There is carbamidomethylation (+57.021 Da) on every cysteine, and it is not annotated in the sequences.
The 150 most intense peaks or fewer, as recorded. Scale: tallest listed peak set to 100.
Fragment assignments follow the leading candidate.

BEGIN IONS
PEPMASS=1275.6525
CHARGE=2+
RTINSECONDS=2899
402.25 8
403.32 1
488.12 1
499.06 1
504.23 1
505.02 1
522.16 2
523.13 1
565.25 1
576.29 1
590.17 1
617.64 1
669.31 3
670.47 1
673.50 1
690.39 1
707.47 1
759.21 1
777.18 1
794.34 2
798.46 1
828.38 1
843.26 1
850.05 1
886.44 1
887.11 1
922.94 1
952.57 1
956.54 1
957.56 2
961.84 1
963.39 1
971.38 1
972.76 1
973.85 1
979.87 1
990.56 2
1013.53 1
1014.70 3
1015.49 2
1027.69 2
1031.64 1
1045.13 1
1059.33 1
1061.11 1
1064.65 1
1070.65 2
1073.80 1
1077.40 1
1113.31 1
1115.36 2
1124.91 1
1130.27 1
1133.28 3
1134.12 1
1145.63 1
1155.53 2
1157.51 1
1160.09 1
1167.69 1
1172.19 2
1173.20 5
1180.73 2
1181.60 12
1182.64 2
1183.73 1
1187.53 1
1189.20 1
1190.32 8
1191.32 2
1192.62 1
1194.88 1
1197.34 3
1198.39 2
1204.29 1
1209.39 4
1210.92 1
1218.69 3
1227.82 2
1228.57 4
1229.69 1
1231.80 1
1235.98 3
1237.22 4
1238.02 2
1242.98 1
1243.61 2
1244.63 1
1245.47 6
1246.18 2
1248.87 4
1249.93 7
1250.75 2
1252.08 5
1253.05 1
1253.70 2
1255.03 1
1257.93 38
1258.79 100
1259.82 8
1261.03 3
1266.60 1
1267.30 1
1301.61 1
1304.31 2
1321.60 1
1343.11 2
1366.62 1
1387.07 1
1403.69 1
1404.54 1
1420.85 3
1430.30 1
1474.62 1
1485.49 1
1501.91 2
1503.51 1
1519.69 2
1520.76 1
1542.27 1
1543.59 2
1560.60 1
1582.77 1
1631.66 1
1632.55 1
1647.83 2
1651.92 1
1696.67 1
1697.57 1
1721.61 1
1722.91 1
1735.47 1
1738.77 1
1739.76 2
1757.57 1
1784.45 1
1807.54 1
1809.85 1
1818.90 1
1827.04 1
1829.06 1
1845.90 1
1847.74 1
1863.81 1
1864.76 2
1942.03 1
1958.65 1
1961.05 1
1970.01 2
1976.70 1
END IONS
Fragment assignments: {"402.25": "y3", "1133.28": "y21++", "1218.69": "y23++", "522.16": "b5", "990.56": "b10", "1420.85": "b14", "1519.69": "b15", "1647.83": "b16", "669.31": "y6-H2O", "1181.60": "y22-H2O++ or y22-NH3++", "403.32": "y3 M+1", "523.13": "b5 M+1", "670.47": "y6-H2O M+1", "1520.76": "b15 M+1"}
Top candidate: NGNHVANSPVSIMVVQSEIGDARR
Conf.: 99%
Error: +5.3 ppm
Organism: Homo sapiens
Precursor neutral mass: 2549.290 Da
Order not shown by the fragments: G2-N3, H4-V5, A6-V10, S11-V14, S17-D21, A22-R24

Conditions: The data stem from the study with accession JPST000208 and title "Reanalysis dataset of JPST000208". Sample source (organism): Homo sapiens. Sample conditions: material: cultured cells; health: colorectal cancer; mixed cell lines: SW480 (non-metastatic) and SW620 (metastatic). The peptides result from digestion with trypsin. The data come from LTQ Orbitrap Velos. The fragment scans are low resolution (about ±0.5 m/z).